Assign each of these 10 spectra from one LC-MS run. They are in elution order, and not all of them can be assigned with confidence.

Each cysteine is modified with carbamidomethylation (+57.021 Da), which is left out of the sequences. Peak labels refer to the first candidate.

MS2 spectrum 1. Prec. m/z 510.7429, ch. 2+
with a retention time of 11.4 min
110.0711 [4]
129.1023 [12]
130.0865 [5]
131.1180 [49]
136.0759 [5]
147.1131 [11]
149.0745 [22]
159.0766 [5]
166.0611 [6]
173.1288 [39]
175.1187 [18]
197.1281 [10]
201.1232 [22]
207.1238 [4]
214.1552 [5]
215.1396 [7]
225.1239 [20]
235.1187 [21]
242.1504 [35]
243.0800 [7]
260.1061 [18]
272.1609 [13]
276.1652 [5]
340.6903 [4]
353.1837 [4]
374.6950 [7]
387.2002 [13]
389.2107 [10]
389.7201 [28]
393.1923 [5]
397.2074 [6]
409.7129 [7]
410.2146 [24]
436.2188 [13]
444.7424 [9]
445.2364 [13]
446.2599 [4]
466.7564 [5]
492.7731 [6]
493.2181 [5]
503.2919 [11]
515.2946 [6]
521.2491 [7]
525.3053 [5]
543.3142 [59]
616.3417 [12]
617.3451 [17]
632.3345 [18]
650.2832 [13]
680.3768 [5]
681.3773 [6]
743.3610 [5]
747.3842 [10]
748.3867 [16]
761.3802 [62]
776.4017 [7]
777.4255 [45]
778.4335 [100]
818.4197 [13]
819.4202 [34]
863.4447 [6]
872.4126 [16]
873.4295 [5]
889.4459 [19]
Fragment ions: 761.3802 y6+, 889.4459 y7+, 632.3345 y5+, 260.1061 b2+, 872.4126 y7-NH3+, 436.2188 y7-H2O++, 129.1023 y1-H2O+, 503.2919 y4+, 147.1131 y1+, 243.0800 b2-NH3+, 743.3610 y6-H2O+, 130.0865 y1-NH3+
Peptide matches:
1. MQEEEARK | moderate
2. MQEENITR | very weak
The fragments do not clearly separate these candidates.
Probable co-eluting peptide: SLAMTKPDR (2+, m/z 509.77): 175.1187 y1+, 201.1232 b2+, 272.1609 b3+, 387.2002 y3+, 515.2946 y4+, 616.3417 y5+, 747.3842 y6+, 818.4197 y7+

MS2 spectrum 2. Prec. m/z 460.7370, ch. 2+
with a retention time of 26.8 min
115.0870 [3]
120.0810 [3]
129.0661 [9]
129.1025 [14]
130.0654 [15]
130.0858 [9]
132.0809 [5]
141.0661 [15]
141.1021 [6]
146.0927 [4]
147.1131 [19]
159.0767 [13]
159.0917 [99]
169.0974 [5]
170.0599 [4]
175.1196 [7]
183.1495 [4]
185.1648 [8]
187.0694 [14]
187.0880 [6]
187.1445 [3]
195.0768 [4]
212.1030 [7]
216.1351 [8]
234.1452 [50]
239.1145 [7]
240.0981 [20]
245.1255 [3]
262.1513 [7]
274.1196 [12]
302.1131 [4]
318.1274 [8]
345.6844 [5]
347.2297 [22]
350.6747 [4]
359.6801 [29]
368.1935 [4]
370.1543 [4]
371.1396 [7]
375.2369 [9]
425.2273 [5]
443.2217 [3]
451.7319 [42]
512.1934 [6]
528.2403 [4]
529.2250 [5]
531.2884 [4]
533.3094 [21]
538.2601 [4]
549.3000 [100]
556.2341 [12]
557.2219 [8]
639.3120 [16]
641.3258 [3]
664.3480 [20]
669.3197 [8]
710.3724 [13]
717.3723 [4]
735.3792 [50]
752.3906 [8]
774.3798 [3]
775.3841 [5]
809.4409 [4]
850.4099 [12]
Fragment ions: 234.1452 y2+, 451.7319 p-H2O++, 347.2297 y3+, 147.1131 y1+, 129.1025 y1-H2O+, 556.2341 b6-H2O+, 130.0858 y1-NH3+, 669.3197 b7-H2O+, 557.2219 b6-NH3+, 216.1351 y2-H2O+, 775.3841 y8-NH3+, 717.3723 y7-H2O+, 245.1255 a3+
Peptide matches:
1. QGSSDVISK | moderate

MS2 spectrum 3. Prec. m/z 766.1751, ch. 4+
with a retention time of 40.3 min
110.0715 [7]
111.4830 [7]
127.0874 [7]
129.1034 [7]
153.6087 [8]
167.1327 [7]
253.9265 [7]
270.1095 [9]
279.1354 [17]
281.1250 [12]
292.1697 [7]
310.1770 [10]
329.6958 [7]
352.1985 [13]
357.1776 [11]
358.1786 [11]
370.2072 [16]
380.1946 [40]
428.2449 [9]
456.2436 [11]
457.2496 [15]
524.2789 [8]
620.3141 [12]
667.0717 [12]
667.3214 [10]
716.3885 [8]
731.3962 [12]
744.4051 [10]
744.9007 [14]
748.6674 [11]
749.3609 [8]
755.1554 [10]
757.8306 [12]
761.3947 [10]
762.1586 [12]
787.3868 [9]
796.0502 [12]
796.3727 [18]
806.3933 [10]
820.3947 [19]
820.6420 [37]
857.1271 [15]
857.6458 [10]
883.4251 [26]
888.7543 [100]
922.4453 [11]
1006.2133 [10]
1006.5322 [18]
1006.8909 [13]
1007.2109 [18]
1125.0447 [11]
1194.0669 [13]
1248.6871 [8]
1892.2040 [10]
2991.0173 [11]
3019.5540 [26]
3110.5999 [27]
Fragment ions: none made
Peptide matches: no reliable match

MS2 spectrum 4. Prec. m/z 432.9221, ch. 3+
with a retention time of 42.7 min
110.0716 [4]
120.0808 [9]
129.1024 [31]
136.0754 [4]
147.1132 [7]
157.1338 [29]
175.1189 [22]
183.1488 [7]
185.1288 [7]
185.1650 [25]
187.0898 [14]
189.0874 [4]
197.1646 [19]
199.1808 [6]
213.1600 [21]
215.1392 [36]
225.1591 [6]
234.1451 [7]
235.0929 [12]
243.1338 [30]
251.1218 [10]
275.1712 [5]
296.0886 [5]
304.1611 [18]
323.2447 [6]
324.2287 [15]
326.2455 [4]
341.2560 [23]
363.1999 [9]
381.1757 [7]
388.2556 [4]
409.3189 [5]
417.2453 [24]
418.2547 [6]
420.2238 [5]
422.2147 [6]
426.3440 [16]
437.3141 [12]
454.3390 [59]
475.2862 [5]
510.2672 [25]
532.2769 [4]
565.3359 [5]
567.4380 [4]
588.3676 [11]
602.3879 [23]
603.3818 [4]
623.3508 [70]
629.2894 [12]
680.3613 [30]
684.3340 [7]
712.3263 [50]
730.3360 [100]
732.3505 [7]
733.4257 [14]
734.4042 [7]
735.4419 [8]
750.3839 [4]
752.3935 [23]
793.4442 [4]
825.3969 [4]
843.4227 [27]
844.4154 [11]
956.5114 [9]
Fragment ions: none made
Peptide matches: no reliable match

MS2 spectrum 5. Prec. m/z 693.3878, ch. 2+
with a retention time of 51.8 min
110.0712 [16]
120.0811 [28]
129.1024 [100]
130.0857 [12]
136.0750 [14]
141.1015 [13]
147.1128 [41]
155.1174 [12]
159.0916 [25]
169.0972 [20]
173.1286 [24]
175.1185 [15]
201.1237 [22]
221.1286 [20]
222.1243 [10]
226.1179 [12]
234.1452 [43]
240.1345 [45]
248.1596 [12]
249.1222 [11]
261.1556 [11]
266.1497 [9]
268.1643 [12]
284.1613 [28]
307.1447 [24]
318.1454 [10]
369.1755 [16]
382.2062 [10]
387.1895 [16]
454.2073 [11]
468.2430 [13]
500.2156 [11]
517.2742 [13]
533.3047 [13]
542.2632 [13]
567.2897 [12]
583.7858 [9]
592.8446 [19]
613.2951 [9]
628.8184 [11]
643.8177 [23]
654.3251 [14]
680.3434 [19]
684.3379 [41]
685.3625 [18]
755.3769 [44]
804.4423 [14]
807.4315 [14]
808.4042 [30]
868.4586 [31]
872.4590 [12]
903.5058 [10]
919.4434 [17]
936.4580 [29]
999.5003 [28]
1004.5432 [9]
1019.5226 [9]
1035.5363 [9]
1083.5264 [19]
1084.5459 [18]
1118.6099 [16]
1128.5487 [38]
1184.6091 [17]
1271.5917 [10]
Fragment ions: none made
Peptide matches: unknown

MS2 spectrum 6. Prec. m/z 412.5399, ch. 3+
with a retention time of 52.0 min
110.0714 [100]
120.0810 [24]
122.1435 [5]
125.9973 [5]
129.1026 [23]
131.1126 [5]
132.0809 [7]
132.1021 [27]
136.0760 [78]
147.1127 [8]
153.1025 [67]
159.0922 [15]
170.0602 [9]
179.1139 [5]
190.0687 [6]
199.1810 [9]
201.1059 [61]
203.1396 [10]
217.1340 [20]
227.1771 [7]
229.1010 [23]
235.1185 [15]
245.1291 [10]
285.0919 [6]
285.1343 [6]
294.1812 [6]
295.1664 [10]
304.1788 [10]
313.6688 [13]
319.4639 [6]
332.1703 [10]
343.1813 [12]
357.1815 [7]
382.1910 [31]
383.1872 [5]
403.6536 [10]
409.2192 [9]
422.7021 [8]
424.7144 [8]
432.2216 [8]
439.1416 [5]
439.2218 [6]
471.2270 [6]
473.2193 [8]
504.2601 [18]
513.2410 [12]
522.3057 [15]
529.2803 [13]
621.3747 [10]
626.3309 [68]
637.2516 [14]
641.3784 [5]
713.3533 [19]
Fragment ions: none made
Peptide matches: none found

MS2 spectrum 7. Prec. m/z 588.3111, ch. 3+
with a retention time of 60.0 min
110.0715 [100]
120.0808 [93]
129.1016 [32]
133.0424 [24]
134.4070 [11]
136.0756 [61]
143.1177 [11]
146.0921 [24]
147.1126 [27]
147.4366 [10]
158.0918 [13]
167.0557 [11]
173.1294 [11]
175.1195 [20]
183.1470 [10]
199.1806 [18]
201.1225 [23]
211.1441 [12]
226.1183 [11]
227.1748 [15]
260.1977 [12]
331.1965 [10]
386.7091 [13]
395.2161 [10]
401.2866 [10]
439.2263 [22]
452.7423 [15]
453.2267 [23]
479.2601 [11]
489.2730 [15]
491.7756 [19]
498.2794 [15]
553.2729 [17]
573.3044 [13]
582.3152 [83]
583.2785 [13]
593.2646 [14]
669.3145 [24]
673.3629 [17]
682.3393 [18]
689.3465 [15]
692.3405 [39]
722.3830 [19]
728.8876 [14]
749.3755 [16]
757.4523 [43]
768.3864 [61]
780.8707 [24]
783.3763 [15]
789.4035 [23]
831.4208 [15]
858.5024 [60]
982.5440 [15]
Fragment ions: none made
Peptide matches: no peptide assigned

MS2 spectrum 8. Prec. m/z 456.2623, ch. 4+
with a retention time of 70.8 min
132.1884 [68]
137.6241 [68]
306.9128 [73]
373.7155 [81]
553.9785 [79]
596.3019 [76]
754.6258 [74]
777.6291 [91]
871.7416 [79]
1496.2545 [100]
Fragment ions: none made
Peptide matches: none found

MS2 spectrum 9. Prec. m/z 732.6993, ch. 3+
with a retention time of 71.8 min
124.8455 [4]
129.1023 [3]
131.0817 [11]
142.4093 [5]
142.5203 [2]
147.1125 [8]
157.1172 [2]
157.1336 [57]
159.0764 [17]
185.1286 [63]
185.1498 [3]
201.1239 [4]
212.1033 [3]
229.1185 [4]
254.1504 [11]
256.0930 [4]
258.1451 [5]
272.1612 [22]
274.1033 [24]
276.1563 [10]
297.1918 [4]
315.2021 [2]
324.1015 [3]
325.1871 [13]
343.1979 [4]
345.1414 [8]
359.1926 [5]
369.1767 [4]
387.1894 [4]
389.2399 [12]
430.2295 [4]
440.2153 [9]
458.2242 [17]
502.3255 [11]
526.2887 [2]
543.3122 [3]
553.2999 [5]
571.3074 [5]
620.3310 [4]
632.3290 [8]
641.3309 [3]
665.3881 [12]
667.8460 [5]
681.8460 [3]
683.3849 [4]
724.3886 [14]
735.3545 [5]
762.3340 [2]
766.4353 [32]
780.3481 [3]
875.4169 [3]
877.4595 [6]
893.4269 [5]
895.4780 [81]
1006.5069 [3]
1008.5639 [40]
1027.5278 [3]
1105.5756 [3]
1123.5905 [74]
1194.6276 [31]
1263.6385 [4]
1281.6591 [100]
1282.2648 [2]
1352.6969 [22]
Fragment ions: none made
Peptide matches: no reliable match
Some peaks fit a peptide that may have been co-isolated: LASADIETYLLEK (2+, m/z 733.39): 147.1125 y1+, 185.1286 b2+, 272.1612 b3+, 276.1563 y2+, 343.1979 b4+, 389.2399 y3+, 458.2242 b5+, 502.3255 y4+, 571.3074 b6+, 665.3881 y5+, 766.4353 y6+, 895.4780 y7+, 1008.5639 y8+, 1123.5905 y9+, 1194.6276 y10+, 1281.6591 y11+, 1352.6969 y12+

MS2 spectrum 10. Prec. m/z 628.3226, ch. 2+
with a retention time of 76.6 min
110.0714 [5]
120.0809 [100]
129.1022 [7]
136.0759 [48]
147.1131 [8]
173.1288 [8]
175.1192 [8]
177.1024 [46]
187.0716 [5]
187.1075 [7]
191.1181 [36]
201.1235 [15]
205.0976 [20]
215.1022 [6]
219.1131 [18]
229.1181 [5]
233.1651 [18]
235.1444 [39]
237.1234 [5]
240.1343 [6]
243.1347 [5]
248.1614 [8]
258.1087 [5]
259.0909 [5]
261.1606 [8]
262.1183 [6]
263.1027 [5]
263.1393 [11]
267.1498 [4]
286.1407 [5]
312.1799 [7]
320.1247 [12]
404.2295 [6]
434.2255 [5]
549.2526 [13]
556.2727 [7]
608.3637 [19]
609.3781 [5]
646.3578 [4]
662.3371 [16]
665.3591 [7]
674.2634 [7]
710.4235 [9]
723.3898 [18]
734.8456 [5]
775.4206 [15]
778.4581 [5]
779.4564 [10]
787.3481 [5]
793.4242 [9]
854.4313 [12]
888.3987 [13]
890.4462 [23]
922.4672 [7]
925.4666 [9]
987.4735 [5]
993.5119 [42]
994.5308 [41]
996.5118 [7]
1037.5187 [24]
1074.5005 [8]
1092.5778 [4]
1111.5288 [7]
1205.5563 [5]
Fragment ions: none made
Peptide matches: no peptide assigned

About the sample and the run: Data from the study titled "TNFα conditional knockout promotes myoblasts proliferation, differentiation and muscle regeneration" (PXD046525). The sample originates from Mus musculus. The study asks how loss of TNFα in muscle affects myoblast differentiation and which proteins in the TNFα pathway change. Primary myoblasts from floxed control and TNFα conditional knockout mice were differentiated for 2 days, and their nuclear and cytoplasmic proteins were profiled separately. The protease used was trypsin. These are HCD spectra acquired on Orbitrap Exploris 480.